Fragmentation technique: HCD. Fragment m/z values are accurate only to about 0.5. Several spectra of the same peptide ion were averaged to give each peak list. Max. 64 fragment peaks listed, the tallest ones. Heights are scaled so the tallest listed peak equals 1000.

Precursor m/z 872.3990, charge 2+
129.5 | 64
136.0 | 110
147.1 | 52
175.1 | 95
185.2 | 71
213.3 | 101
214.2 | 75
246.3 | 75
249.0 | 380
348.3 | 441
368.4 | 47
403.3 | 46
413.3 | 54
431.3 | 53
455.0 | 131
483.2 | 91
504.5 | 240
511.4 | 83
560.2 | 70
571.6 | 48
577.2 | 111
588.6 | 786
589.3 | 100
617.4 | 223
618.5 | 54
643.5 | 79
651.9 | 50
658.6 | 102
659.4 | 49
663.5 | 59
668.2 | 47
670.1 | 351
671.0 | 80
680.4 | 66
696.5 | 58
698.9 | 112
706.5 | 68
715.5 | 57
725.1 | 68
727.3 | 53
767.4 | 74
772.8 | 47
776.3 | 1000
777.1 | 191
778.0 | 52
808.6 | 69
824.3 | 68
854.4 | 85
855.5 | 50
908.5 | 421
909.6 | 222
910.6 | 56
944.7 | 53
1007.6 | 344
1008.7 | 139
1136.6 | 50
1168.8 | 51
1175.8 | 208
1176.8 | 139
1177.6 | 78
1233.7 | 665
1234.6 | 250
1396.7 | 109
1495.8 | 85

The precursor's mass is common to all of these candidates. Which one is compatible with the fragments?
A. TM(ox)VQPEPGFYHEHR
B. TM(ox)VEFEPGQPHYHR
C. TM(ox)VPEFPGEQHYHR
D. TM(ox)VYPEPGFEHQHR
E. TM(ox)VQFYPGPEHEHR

Choice D (TM(ox)VYPEPGFEHQHR).

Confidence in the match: 99%
Fragment ions:
1233.7,y10
348.3,b3
249.0,b2
1007.6,y8
1234.6,y10 M+1
504.5,y8 2+
617.4,y10 2+
1008.7,y8 M+1
698.9,y11 2+
577.2,y4
136.0,Y immonium
1396.7,y11
175.1,y1
483.2,a4
1495.8,y12
511.4,b4
706.5,y5
1136.6,y9